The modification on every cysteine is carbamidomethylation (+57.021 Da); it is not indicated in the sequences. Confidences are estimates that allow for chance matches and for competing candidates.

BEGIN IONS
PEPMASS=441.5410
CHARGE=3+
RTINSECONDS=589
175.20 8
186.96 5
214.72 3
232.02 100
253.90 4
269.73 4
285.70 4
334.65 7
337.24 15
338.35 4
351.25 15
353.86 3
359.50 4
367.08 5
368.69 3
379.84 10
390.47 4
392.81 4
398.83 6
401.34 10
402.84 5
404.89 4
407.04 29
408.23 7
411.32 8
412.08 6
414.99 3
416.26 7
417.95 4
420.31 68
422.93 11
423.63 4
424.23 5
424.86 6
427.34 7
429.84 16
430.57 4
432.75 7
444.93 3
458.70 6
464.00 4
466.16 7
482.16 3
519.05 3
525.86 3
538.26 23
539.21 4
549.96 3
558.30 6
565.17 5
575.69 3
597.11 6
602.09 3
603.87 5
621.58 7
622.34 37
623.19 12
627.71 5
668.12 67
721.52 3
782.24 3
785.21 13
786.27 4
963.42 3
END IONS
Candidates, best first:
#1 LRHMYGM(ox)NER (confidence 99%)
Chemical formula: C54H87N19O16S2
Theoretical neutral mass: 1321.6020 Da
Mass error: -0.6 ppm
Share of listed intensity explained: 26%
Backbone bonds with an ion: 5 of 9
Protein match: Small ribosomal subunit protein uS4 (rpsD, A0A2T5IR70)
Species: Trichococcus patagoniensis
Neutral mass: 1321.601 Da
Stretches of unproven order: L1-H3, M7-E9
Fragment annotation: 175.20 -> y1, 565.17 -> y4, 622.34 -> y5, 785.21 -> y6, 458.70 -> y7++, 407.04 -> b3, 538.26 -> b4, 351.25 -> b5++, 379.84 -> b6++, 408.23 -> b3 13C, 539.21 -> b4 13C, 623.19 -> y5 13C, 786.27 -> y6 13C

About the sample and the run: Taxon: Trichococcus patagoniensis. Digestion of the proteins employed trypsin. Instrument = LTQ Orbitrap; fragmentation = CID. Fragment m/z values are accurate only to about 0.5.